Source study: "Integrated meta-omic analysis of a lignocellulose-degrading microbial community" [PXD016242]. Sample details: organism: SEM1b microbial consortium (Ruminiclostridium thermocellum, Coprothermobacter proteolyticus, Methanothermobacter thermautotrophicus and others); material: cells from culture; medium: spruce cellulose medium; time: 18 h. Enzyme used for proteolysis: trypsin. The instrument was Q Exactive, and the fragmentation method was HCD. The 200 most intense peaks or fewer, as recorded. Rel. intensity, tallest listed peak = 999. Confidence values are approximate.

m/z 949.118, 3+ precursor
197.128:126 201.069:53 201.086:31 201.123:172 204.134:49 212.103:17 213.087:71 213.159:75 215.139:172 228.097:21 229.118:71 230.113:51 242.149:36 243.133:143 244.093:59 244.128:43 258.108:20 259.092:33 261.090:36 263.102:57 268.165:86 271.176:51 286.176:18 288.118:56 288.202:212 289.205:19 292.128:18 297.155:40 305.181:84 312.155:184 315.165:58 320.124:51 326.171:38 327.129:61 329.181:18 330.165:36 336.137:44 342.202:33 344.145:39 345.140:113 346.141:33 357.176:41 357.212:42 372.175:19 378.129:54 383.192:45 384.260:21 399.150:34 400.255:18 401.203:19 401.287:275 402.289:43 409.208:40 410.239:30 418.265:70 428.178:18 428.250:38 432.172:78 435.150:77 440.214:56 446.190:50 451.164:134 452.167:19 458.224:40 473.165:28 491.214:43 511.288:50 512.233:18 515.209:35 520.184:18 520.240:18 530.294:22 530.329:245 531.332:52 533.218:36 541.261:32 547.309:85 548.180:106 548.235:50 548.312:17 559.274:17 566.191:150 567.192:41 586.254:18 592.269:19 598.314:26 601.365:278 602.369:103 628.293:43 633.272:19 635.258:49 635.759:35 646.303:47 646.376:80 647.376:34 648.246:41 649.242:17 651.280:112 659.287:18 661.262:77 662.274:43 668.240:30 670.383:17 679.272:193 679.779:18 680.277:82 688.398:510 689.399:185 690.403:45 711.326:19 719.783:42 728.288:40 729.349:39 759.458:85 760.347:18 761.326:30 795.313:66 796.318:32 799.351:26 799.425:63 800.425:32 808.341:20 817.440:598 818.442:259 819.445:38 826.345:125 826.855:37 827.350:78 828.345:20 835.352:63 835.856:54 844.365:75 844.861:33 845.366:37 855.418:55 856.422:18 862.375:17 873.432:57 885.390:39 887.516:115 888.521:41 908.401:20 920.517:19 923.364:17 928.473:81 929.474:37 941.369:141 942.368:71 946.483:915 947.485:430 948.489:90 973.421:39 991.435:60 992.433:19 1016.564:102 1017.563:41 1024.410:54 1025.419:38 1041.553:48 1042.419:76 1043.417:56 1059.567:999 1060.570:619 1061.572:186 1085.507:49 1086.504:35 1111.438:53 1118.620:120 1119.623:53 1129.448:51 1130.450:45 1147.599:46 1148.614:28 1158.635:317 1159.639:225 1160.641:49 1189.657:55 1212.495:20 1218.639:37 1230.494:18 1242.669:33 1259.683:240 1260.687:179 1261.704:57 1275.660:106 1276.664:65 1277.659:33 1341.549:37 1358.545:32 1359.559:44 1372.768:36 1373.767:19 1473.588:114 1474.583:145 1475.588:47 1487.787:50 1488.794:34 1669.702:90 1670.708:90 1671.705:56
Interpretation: MGFDDIFDTSTGADLTVLEESAELLR, firm
Modified residues: none; Molecular formula: C123H193N29O46S; Calculated mass: 2844.3375 Da; Intensity explained: 73%; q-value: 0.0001; Protein match: Hydrogenase, Fe-only (Cthe_0430, A3DCI9); Residues: 261-286; Taxon: Acetivibrio thermocellus; Neutral mass: 2844.332 Da; Residues the ladder does not order: M1-F3, G12-A13, L25-R26
Annotated peaks:
197.128 → int(LT-H2O)
201.086 → int(AE)
201.123 → int(TV)
212.103 → int(TGA-H2O)
213.159 → int(VL)
215.139 → int(LT)
229.118 → int(DI)
230.113 → int(TGA)
243.133 → int(LE)
244.093 → int(GAD)
259.092 → int(EE)
263.102 → int(FD)
271.176 → y2-NH3
288.118 → int(ESA)
288.202 → y2
289.205 → y2 isotope
312.155 → int(DLT-H2O)
320.124 → int(GFD)
330.165 → int(DLT)
336.137 → b3
342.202 → int(VLE)
344.145 → int(DDI)
345.140 → int(TGAD)
346.141 → int(TGAD) isotope
357.176 → int(GADL)
372.175 → int(LEE)
378.129 → int(FDD)
384.260 → y3-NH3
401.203 → int(ADLT)
401.287 → y3
402.289 → y3 isotope
435.150 → int(GFDD)
451.164 → b4
452.167 → b4 isotope
491.214 → int(FDDI)
530.329 → y4
531.332 → y4 isotope
548.180 → b5-H2O
566.191 → b5
567.192 → b5 isotope
601.365 → y5
602.369 → y5 isotope
651.280 → a6
661.262 → b6-H2O
670.383 → y6-H2O
679.272 → b6
680.277 → b6 isotope
688.398 → y6
689.399 → y6 isotope
690.403 → y6 2nd isotope
799.425 → y7-H2O
800.425 → y7-H2O isotope
817.440 → y7
818.442 → y7 isotope
819.445 → y7 2nd isotope
826.345 → b7
827.350 → b7 isotope
923.364 → b8-H2O
928.473 → y8-H2O
929.474 → y8-H2O isotope
941.369 → b8
942.368 → b8 isotope
946.483 → y8
947.485 → y8 isotope
948.489 → y8 2nd isotope
1024.410 → b9-H2O
1025.419 → b9-H2O isotope
1041.553 → y9-H2O
1042.419 → b9
1043.417 → b9 isotope
1059.567 → y9
1060.570 → y9 isotope
1061.572 → y9 2nd isotope
1111.438 → b10-H2O
1129.448 → b10
1130.450 → b10 isotope
1158.635 → y10
1159.639 → y10 isotope
1160.641 → y10 2nd isotope
1212.495 → b11-H2O
1230.494 → b11
1259.683 → y11
1260.687 → y11 isotope
1358.545 → b13
1359.559 → b13 isotope
1372.768 → y12
1373.767 → y12 isotope
1473.588 → b14
1474.583 → b14 isotope
1475.588 → b14 2nd isotope
1487.787 → y13
1488.794 → y13 isotope
1669.702 → b16-H2O
1670.708 → b16-H2O isotope
1671.705 → b16-H2O 2nd isotope